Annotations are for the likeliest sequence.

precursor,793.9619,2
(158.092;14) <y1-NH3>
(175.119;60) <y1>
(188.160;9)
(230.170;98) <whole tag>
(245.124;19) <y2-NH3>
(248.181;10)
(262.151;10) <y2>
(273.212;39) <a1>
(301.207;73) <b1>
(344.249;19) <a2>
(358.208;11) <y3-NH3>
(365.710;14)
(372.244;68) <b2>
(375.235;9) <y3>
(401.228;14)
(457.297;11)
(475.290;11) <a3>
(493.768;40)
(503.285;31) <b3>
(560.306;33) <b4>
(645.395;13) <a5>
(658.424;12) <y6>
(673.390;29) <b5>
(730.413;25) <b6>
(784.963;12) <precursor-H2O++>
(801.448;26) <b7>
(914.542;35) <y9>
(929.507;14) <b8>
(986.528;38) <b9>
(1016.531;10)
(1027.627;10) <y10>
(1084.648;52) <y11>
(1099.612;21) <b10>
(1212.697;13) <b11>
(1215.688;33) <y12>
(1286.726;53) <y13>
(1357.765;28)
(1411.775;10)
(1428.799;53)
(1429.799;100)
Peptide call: (+229.16)-AAMGLGAQGLLLSR [0.99]
Formula: C66[13C]4H124N19[15N]O19S | Calculated mass: 1585.9177 Da | Share of listed intensity explained: 75% | Source protein: 2-hydroxyacyl-CoA lyase 2 (ILVBL, F6QMZ5) | Organism: Equus caballus | Stretches of unproven order: none

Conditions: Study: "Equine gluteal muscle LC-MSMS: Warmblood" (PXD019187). This sample is of Equus caballus origin. Recorded for this sample: strain: Warmblood; material: gluteus medius muscle; mixed groups: myofibrillar myopathy and control horses in one TMT10 set; extract: RIPA buffer protein extract, tryptic peptides. Proteins were proteolysed with trypsin. Mass spectrometer: Q Exactive HF.